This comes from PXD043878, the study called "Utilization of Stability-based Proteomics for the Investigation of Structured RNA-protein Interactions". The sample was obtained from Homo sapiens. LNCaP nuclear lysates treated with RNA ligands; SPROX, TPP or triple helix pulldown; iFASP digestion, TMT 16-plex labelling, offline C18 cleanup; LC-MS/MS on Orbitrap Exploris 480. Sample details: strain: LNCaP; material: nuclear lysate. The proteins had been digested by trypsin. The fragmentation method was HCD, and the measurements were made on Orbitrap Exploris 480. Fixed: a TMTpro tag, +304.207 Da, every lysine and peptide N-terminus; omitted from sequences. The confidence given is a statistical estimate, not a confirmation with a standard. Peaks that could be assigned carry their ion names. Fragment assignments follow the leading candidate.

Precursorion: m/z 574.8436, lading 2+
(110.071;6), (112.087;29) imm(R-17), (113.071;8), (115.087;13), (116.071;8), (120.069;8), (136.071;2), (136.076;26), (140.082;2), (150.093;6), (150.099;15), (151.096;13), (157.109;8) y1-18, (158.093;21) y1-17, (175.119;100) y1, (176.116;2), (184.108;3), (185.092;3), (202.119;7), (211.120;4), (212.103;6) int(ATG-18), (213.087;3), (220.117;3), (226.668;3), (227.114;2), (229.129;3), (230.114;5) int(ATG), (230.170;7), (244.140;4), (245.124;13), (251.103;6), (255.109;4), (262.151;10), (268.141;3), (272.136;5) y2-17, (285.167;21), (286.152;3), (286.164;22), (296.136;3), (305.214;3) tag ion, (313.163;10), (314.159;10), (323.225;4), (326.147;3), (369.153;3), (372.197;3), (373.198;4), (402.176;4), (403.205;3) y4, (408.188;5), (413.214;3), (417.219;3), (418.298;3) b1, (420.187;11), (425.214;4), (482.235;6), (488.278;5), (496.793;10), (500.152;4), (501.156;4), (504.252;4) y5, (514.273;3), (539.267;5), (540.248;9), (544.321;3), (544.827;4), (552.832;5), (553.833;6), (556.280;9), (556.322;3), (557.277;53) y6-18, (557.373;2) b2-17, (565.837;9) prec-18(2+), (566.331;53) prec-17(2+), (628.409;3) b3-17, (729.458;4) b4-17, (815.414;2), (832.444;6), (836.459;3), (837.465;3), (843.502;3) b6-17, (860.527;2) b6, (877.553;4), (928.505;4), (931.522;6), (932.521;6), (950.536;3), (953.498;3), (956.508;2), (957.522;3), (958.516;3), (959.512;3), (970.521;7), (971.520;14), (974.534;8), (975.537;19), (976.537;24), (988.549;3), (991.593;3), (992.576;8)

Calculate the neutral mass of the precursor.
A neutral mass of 1147.673 Da follows from (m/z − 1.00728) × 2.

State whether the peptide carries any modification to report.
No.

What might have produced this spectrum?
LRATGGNR
Probability: 98%